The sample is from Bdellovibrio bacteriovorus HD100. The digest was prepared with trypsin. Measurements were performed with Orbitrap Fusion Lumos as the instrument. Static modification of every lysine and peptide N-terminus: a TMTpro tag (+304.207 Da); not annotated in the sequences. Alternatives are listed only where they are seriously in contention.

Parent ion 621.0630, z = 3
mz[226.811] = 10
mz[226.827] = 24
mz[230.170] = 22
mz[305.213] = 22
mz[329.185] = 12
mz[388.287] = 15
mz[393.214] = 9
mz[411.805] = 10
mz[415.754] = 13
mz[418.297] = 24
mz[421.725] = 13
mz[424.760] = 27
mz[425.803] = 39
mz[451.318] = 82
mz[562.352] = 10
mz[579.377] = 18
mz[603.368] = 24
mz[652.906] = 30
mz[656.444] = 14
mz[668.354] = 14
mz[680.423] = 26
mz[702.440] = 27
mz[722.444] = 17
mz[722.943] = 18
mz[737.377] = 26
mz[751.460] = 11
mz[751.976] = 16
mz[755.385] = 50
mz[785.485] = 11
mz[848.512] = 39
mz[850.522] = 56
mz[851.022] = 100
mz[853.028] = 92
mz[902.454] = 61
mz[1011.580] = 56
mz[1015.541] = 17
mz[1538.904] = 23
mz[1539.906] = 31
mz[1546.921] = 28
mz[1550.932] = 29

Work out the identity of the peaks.
656.444 is y6, 785.485 is y7 +E, 1011.580 is y9 +PE, 722.444 is y10^2+ +K, 418.297 is b1 +L, 425.803 is b2^2+ +K, 603.368 is b5^2+ +PEE, 652.906 is b6^2+ +V, 702.440 is b7^2+ +V, 751.976 is b8^2+ +V, 305.213 is cleaved tag, 722.943 is y10^2+ isotope

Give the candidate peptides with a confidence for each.
LKPEEVVVALR, confident

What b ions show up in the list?
b1, b2, b5, b6, b7 and b8.